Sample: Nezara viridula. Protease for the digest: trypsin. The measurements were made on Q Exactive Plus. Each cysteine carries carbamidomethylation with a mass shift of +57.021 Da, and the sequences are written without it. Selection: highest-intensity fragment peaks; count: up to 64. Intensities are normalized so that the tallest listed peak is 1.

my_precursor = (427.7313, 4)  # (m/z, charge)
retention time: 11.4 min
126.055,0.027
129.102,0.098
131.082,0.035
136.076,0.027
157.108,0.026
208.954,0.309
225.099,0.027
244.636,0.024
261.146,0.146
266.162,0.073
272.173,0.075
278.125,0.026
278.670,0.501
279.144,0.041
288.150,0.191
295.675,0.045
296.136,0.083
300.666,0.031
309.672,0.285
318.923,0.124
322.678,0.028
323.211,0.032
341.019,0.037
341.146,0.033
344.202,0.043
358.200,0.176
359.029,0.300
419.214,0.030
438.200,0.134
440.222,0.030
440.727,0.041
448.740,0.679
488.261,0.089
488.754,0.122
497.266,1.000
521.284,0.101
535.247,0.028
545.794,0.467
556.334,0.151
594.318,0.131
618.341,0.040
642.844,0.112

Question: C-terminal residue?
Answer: Arginine (R)

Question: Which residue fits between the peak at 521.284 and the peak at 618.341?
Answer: Difference 97.057, in line with proline (P) (residue mass 97.053).

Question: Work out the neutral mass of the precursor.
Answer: Computed: 1706.896 Da. Method: (m/z − 1.00728) × 4.

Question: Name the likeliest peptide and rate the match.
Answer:
- ASHKPPPPPQDQRPR	confident

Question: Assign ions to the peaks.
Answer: [(131.082, "a_2"), (157.108, "y_1-H2O"), (225.099, "SH internal"), (261.146, "b_5²⁺"), (266.162, "HK internal"), (272.173, "y_2"), (278.125, "b_3-H2O"), (278.670, "y_4²⁺"), (296.136, "b_3"), (300.666, "b_6-H2O²⁺"), (309.672, "b_6²⁺"), (323.211, "KPP internal"), (341.146, "PQD internal"), (358.200, "b_7²⁺"), (438.200, "PPQD internal"), (440.222, "y_7-NH3²⁺"), (448.740, "y_7²⁺"), (488.261, "y_8-H2O²⁺"), (488.754, "y_8-NH3²⁺"), (497.266, "y_8²⁺"), (521.284, "b_5"), (545.794, "y_9²⁺"), (556.334, "y_4"), (594.318, "y_10²⁺"), (618.341, "b_6"), (642.844, "y_11²⁺")]

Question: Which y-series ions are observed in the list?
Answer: y2, y4, y7, y8, y9, y10 and y11.

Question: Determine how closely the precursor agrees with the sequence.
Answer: Compared with the calculated m/z (427.7314), the error amounts to -0.2 ppm.

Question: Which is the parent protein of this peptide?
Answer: Uncharacterized protein (NEZAVI_LOCUS10605, A0A9P0HHG4), residues 261 to 275.